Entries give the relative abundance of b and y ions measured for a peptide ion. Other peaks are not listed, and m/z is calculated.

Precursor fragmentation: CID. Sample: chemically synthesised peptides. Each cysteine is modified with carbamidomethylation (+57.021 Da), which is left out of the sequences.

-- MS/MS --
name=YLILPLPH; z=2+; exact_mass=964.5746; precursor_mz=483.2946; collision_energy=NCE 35
253.130 [70] y2
277.155 [660] b2
345.221 [110] y6++
390.239 [520] b3
401.763 [20] y7++
463.266 [840] y4
503.323 [330] b4
576.350 [550] y5
689.434 [1000] y6
713.460 [10] b6
802.519 [10] y7

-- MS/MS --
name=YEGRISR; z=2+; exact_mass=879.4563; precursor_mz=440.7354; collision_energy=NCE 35
175.119 [60] y1
262.151 [40] y2
266.172 [20] y4++
293.113 [50] b2
294.682 [1000] y5++
350.135 [10] b3
359.204 [30] y6++
375.235 [80] y3
506.236 [30] b4
588.358 [20] y5
619.320 [10] b5
706.352 [40] b6

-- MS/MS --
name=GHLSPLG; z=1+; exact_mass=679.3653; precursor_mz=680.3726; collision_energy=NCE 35
195.088 [70] b2
286.176 [170] y3
308.172 [300] b3
373.208 [160] y4
395.204 [1000] b4
486.292 [110] y5
492.257 [70] b5
605.341 [300] b6
623.351 [40] y6

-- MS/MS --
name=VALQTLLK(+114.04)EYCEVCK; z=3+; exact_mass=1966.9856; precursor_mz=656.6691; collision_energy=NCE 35
284.197 [102] b3
307.143 [102] y2
348.146 [34] y5++
406.212 [91] y3
412.255 [102] b4
429.678 [114] y6++
491.308 [45] b8++
494.199 [57] y7++
513.303 [57] b5
535.254 [227] y4
555.830 [80] b9++
615.268 [761] y8++
626.387 [171] b6
637.361 [45] b10++
671.810 [364] y9++
695.285 [364] y5
717.376 [34] b11++
728.352 [216] y10++
739.471 [159] b7
778.876 [625] y11++
781.898 [23] b12++
831.432 [45] b13++
842.905 [477] y12++
858.348 [273] y6
899.447 [1000] y13++
911.447 [91] b14++
934.966 [784] y14++
981.609 [68] b8
987.391 [205] y7
1110.652 [45] b9
1229.529 [23] y8

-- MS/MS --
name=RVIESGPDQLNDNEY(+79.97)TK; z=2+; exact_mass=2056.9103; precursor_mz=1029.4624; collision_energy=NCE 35
369.261 [100] b3
491.190 [120] y3
491.751 [10] b9++
498.303 [220] b4
538.718 [10] y8++
585.336 [100] b5
620.233 [50] y4
642.357 [70] b6
662.828 [10] b12++
734.276 [470] y5
739.410 [20] b7
849.303 [150] y6
854.437 [1000] b8
901.878 [50] y15++
905.886 [10] b15++
951.412 [10] y16++
956.410 [30] b16++
963.346 [270] y7
982.495 [290] b9
1076.430 [110] y8
1095.579 [300] b10
1204.488 [20] y9
1209.622 [240] b11
1319.515 [20] y10
1324.649 [630] b12
1416.568 [60] y11
1438.692 [110] b13
1473.589 [70] y12
1560.621 [140] y13
1567.735 [110] b14
1689.664 [20] y14
1802.748 [40] y15
1810.764 [50] b15
1911.812 [10] b16

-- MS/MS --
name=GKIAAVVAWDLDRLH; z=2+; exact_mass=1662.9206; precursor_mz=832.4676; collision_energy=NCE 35
269.161 [40] y2
299.208 [30] b3
355.732 [20] b8++
370.245 [60] b4
425.262 [250] y3
441.282 [130] b5
477.743 [20] y7++
513.262 [20] y8++
540.350 [480] b6
562.827 [20] b11++
612.330 [40] y10++
620.340 [30] b12++
639.419 [430] b7
647.849 [30] y11++
653.373 [390] y5
683.367 [190] y12++
698.391 [220] b13++
710.456 [430] b8
739.909 [220] y13++
754.933 [170] b14++
768.400 [470] y6
803.957 [80] y14++
896.535 [230] b9
954.479 [790] y7
1011.562 [280] b10
1025.516 [1000] y8
1124.646 [1000] b11
1223.653 [320] y10
1239.673 [300] b12
1294.690 [210] y11
1365.727 [130] y12
1395.774 [160] b13
1478.811 [10] y13
1508.858 [690] b14

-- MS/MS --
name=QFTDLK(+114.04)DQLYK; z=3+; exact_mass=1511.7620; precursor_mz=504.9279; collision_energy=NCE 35
147.113 [70] y1
276.134 [50] b2
310.176 [390] y2
333.676 [30] y5++
377.182 [30] b3
423.260 [200] y3
424.219 [130] b6++
454.745 [890] y6++
481.733 [80] b7++
492.209 [110] b4
511.287 [660] y7++
551.319 [190] y4
568.801 [210] y8++
602.304 [50] b9++
605.293 [140] b5
619.325 [380] y9++
666.346 [1000] y5
683.836 [70] b10++
692.859 [60] y10++
908.484 [30] y6

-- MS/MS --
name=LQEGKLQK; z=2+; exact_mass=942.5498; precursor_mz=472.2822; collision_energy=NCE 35
147.113 [30] y1
242.150 [340] b2
275.171 [20] y2
371.193 [90] b3
388.255 [70] y3
399.229 [20] b7++
415.740 [200] y7++
428.214 [20] b4
516.350 [20] y4
556.309 [60] b5
573.372 [280] y5
669.393 [40] b6
702.414 [1000] y6
797.452 [120] b7
830.473 [30] y7

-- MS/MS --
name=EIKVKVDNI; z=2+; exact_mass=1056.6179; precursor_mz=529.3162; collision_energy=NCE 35
243.134 [40] b2
246.145 [130] y2
344.205 [20] y6++
361.172 [50] y3
371.229 [30] b3
406.747 [40] b7++
408.253 [300] y7++
460.240 [40] y4
463.769 [510] b8++
464.795 [1000] y8++
470.297 [70] b4
588.335 [220] y5
598.392 [30] b5
687.404 [270] y6
697.461 [20] b6
812.488 [130] b7
815.499 [170] y7
926.531 [30] b8

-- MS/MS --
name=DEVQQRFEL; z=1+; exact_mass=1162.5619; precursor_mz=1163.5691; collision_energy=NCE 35
564.314 [10] y4
600.262 [10] b5
692.373 [20] y5
756.363 [90] b6
820.431 [10] y6
903.432 [40] b7
919.500 [400] y7
1032.474 [270] b8
1048.542 [1000] y8

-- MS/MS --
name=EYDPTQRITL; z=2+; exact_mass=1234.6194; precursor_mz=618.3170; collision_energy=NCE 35
233.150 [333] y2
293.113 [48] b2
346.234 [32] y3
408.140 [48] b3
414.751 [524] y7++
445.704 [32] b7++
472.264 [206] y8++
502.335 [254] y4
505.193 [127] b4
552.770 [1000] b9++
553.796 [143] y9++
606.241 [32] b5
630.393 [111] y5
731.441 [63] y6
734.299 [32] b6
828.494 [397] y7
890.400 [32] b7
943.521 [222] y8
1003.484 [365] b8
1104.532 [16] b9

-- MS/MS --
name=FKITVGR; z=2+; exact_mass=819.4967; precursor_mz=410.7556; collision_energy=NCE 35
175.119 [20] y1
232.140 [40] y2
276.171 [370] b2
331.209 [70] y3
337.221 [120] y6++
389.255 [170] b3
432.257 [350] y4
490.302 [20] b4
545.341 [1000] y5
589.371 [10] b5